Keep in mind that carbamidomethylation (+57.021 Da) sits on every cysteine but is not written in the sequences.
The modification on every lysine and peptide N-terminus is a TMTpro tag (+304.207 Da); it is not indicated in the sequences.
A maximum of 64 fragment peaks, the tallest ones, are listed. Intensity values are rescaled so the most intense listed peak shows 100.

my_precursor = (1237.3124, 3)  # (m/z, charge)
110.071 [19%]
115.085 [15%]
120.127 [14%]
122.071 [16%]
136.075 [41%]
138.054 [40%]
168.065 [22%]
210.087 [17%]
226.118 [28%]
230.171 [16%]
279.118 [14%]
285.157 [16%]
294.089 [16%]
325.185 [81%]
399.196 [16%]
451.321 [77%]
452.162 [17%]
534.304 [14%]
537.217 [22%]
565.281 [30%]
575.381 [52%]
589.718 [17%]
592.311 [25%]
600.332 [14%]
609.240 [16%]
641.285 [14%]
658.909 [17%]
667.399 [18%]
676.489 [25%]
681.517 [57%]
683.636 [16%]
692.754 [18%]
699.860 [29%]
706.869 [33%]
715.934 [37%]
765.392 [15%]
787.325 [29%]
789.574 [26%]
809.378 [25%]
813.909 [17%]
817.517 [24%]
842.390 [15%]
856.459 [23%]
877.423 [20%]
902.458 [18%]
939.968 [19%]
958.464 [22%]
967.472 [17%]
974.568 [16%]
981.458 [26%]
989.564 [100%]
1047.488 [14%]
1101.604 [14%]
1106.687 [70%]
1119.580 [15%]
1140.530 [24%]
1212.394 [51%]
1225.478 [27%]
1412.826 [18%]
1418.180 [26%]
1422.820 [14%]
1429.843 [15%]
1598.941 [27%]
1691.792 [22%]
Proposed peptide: R(+0.98)LLEGDGGPNTGGMGAYCPAPQVSNDLLLK (tentative)
Precursor neutral mass: 3708.915 Da
Peaks accounted for:
451.32 → y1 +K
1106.69 → y7
667.40 → y9(2+) +QV
715.93 → y10(2+) +P
1598.94 → y12 +PA
1119.58 → y18(2+)
575.38 → b2 +R(+0.98)L
817.52 → b4 +LE
989.56 → b6 +GD
765.39 → b13(2+)
1140.53 → b20(2+)
1412.83 → y10-H2O
592.31 → b9-NH3(2+)
699.86 → b11-NH3(2+)
967.47 → b17-H2O(2+)
1047.49 → b18-H2O(2+)
325.19 → int PQV
452.16 → int GAYC
641.29 → int PQVSND
136.08 → Y immonium

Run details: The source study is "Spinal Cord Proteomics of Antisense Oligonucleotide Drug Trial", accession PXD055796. The sample under study is from Homo sapiens. The sample: run type: fraction series; material: spinal cord tissue; extract: high-pH reversed-phase peptide fraction; fraction: 86. Digestion protease: trypsin. Instrument used: Orbitrap Astral. Fragmentation used: HCD.